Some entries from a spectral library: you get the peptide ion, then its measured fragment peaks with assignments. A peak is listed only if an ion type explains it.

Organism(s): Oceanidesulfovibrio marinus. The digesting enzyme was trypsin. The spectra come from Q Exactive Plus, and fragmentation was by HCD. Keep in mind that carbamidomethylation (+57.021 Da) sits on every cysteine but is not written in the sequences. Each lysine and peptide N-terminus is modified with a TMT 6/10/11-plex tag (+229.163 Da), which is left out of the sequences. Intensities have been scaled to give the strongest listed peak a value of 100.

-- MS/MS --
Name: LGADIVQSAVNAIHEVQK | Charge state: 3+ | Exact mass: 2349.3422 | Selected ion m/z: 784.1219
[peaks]
1) 435.255,100 <y5^2>
2) 869.503,95 <y5>
3) 603.402,84 <y3>
4) 732.445,79 <y4>
5) 376.275,61 <y1>
6) 504.334,54 <y2>
7) 110.072,50 <immonium H>
8) 798.492,45 <b6>
9) 699.424,44 <b5>
10) 230.170,40 <tag ion>
11) 778.449,38 <prec-17^3>
12) 874.482,32 <b15^2>
13) 586.339,31 <b4>
14) 300.155,29 <internal ADI>
15) 982.588,27 <y6>
Confidence in the match: 0.99

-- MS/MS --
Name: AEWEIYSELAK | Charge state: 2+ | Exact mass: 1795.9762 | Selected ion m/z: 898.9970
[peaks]
1) 230.170,100 <tag ion>
2) 376.275,72 <y1>
3) 430.249,53 <b2>
4) 745.371,42 <b4>
5) 447.312,42 <y2>
6) 301.207,30 <b1>
7) 858.455,30 <b5>
8) 939.541,30 <y6>
9) 776.471,28 <y5>
10) 560.396,26 <y3>
11) 1052.616,19 <y7>
12) 136.076,17 <immonium Y>
13) 889.992,16 <prec-18^2>
14) 1021.518,16 <b6>
15) 616.329,16 <b3>
16) 1237.589,12 <b8>
17) 273.212,11 <a1>
18) 1350.680,11 <b9>
19) 1367.741,10 <y9>
20) 1181.658,10 <y8>
21) 689.439,9 <y4>
22) 717.378,8 <a4>
23) 402.253,8 <a2>
Confidence in the match: 0.99

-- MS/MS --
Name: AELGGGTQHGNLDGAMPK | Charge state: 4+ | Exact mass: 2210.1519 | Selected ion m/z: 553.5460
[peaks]
1) 473.328,100 <y2>
2) 237.168,45 <y2^2>
3) 376.275,44 <y1>
4) 768.883,39 <b14^2>
5) 230.170,33 <tag ion>
6) 104.053,28 <immonium M>
7) 804.401,26 <b15^2>
8) 626.316,18 <b11^2>
9) 110.071,13 <immonium H>
10) 740.372,12 <b13^2>
11) 682.859,10 <b12^2>
12) 569.294,6 <b10^2>
13) 715.405,6 <y5-17>
14) 943.503,6 <b8>
Confidence in the match: 0.99

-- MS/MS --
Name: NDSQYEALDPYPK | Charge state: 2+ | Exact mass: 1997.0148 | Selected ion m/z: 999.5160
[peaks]
1) 733.443,100 <y4>
2) 473.328,78 <y2>
3) 1265.583,66 <b9>
4) 459.239,17 <b2>
5) 230.170,13 <tag ion>
6) 1150.556,11 <b8>
7) 966.437,10 <b6>
8) 1037.473,10 <b7>
9) 674.330,9 <b4>
10) 837.392,8 <b5>
11) 991.008,7 <prec-17^2>
12) 848.471,6 <y5>
13) 1525.701,6 <b11>
14) 344.212,5 <b1>
15) 546.272,4 <b3>
16) 636.392,4 <y3>
17) 990.509,3 <prec-18^2>
18) 1032.589,3 <y7>
19) 376.275,3 <y1>
20) 1248.557,3 <b9-17>
21) 1247.574,3 <b9-18>
22) 961.552,3 <y6>
23) 1539.785,2 <y11>
24) 1161.632,2 <y8>
25) 646.333,2 <a4>
26) 809.400,2 <a5>
27) 1324.699,2 <y9>
Confidence in the match: 0.99